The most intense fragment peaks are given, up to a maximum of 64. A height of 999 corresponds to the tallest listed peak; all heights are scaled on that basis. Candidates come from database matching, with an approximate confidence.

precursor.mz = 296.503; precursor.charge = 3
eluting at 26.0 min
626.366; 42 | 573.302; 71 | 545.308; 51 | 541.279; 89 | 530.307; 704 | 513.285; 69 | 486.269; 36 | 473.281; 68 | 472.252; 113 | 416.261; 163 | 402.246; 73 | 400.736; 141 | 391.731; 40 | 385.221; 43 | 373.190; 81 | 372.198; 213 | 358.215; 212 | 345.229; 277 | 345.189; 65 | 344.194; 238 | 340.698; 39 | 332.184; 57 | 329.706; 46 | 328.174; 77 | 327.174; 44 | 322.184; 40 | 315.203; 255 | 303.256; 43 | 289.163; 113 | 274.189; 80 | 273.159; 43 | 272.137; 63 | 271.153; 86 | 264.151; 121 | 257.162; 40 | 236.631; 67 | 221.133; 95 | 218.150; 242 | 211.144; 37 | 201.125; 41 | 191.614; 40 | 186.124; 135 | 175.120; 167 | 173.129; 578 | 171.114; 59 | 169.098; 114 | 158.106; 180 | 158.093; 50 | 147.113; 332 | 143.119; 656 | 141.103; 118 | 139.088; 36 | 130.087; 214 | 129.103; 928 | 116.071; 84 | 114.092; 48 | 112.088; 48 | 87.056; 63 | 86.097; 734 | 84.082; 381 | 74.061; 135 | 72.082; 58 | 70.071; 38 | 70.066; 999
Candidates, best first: {"SIRDTPAK": 0.99}
Mods: none | Matched intensity: 58% | Backbone bonds with an ion: 6 of 7 | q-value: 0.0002 | From protein: Nucleophosmin (NPM1, P06748) | Residues: 195-202 | Organism: Homo sapiens
Assignments:
147.113  y1
74.061  y1++
218.150  y2
315.203  y3
158.106  y3++
344.194  y6++
400.736  y7++
201.125  b2
472.252  b4
236.631  b4++
573.302  b5
129.103  y1-H2O
130.087  y1-NH3
391.731  y7-H2O++
173.129  a2
545.308  a5
141.103  internal PA-CO
169.098  internal PA
272.137  internal RD
385.221  internal IRD
486.269  internal IRDT
70.066  immonium P
84.082  immonium K-NH3
86.097  immonium L/I
112.088  immonium R-NH3

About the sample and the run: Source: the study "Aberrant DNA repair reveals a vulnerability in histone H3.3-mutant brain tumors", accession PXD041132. The biological material was derived from Homo sapiens. Conditions of this sample: strain: U2OS; material: cells (histone gel bands from total extract). The proteins underwent trypsin digestion. Instrument: Q Exactive HF (fragmentation by HCD).